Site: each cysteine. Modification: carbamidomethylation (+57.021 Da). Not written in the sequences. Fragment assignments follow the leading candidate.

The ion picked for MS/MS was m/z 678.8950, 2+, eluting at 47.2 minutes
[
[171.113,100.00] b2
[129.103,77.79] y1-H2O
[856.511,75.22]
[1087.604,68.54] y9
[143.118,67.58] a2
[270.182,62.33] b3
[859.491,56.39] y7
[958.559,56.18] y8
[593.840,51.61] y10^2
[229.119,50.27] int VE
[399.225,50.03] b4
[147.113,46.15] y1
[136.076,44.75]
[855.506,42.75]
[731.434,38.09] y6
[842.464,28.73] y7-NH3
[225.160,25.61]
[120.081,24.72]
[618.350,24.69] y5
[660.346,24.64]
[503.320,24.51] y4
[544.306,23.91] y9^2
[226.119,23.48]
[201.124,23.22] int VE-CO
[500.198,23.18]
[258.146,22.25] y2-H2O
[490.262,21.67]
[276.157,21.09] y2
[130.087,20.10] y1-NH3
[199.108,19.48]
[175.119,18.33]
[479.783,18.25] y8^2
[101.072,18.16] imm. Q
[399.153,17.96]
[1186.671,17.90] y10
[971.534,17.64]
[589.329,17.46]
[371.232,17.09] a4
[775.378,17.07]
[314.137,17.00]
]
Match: GLVEVQLDKVEK
Est. probability: 99%
Competing matches: none
PTMs: none
Theoretical neutral mass: 1355.7660 Da
Mass error: +6.9 ppm
Intensity explained: 70%
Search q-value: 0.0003
Neutral mass: 1355.775 Da

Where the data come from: Protease for the digest: trypsin. Measured on Q Exactive (HCD).